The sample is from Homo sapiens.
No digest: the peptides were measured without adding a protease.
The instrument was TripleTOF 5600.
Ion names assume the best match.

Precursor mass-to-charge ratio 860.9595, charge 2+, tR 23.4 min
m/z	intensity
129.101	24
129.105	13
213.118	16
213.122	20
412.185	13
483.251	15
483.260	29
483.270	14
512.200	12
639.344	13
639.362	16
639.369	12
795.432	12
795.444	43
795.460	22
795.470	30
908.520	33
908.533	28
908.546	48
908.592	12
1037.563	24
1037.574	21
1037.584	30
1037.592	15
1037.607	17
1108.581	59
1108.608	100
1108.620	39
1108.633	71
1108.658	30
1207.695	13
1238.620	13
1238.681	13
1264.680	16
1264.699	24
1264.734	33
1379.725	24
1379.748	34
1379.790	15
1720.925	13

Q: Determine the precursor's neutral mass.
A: Mass (neutral) 1719.904 Da, computed as (m/z − 1.00728) × 2.

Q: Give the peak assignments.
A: a2 = 129.101, y6 = 483.260, y7 = 639.362, y9 = 795.444, y10 = 908.533, y11 = 1037.574, y12 = 1108.608, y13 = 1207.695, y14 = 1264.699, y15 = 1379.725

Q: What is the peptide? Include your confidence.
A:
1. GVGQDGVAELGVRPGGGPV 0.99

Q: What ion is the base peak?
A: At m/z 1108.608: y12, corresponding to the last 12 residues (AELGVRPGGGPV), charge 1+.

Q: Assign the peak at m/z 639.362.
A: At m/z 639.362: y7, corresponding to the last 7 residues (RPGGGPV), charge 1+.

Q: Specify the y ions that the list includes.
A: y6, y7, y9, y10, y11, y12, y13, y14 and y15.